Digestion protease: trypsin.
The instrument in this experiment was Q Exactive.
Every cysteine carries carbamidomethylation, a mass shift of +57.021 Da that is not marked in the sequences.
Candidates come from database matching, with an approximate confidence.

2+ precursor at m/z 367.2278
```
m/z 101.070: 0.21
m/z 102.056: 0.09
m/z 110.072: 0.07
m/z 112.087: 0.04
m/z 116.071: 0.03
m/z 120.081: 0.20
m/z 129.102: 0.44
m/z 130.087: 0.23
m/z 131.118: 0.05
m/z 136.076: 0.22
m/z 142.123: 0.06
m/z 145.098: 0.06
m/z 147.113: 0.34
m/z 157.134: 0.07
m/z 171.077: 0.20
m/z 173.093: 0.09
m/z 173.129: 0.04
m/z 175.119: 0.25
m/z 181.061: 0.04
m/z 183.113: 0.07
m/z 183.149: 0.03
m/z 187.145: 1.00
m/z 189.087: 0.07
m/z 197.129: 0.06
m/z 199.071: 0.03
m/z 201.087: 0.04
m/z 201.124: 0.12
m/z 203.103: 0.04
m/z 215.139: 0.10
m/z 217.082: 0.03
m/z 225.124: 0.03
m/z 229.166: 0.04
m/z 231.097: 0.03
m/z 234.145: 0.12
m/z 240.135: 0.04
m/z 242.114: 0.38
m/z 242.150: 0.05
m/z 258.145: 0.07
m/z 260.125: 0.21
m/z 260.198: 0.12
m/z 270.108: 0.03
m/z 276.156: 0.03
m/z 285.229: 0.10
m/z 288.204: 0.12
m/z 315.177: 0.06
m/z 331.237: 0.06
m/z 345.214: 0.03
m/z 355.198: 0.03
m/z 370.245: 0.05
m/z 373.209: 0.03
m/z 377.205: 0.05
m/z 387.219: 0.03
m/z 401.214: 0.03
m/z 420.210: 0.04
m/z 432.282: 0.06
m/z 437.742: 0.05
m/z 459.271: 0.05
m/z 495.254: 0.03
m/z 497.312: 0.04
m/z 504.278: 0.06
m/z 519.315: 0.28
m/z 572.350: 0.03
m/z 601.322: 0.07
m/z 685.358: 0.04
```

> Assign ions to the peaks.
129.102 is y1-H2O+ | 130.087 is y1-NH3+ | 147.113 is y1+ | 187.145 is a2+ | 197.129 is b2-H2O+ | 215.139 is b2+ | 242.114 is STA-H2O internal | 260.125 is STA internal | 260.198 is y2+ | 331.237 is y3+ | 373.209 is LSTA internal | 432.282 is y4+ | 519.315 is y5+

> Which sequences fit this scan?
* TLSTAIK: 98%